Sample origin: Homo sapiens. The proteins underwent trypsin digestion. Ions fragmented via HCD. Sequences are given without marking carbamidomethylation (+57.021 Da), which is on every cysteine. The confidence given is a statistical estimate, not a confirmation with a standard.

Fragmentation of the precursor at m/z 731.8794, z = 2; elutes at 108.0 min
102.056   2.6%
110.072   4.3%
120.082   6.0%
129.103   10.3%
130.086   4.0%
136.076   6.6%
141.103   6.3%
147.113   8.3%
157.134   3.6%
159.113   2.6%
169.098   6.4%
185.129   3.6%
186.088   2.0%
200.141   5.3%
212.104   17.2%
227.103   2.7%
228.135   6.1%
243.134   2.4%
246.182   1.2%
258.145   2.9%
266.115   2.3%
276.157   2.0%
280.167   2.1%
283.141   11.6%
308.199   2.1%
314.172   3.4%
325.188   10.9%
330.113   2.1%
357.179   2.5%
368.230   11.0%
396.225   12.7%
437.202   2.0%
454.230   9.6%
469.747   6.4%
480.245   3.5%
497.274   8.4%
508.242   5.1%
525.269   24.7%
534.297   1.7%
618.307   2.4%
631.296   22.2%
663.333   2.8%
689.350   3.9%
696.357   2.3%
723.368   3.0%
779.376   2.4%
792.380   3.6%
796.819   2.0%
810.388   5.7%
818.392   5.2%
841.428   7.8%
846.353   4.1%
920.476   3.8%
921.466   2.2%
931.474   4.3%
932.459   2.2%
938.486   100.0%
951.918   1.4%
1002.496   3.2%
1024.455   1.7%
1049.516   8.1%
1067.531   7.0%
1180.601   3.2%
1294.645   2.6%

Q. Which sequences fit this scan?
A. APNLEPPLPEEEK
Certainty: 99%

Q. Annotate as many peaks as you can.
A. y1+ +K (147.113) | y2+ +E (276.157) | y5+ +PEE (631.296) | y7+ +PL (841.428) | y8+ +P (938.486) | y8++ (469.747) | y9+ +E (1067.531) | y11+ +NL (1294.645) | y12++ +P (696.357) | b2+ +AP (169.098) | b3+ +N (283.141) | b4+ +L (396.225) | b5+ +E (525.269) | y1-H2O+ (129.103) | y1-NH3+ (130.086) | y2-H2O+ (258.145) | y8-H2O+ (920.476) | y8-NH3+ (921.466) | y9-H2O+ (1049.516) | b3-NH3+ (266.115) | b5-NH3+ (508.242) | a2+ (141.103) | a4+ (368.230) | a5+ (497.274) | p-NH3++ (723.368) | NL-CO internal (200.141) | PN internal (212.104) | EP internal (227.103) | NL internal (228.135) | LE internal (243.134) | PPL internal (308.199) | PNL internal (325.188) | NLE internal (357.179) | PNLE internal (454.230) | PPLPE internal (534.297) | PPLPEE internal (663.333) | immonium E (102.056)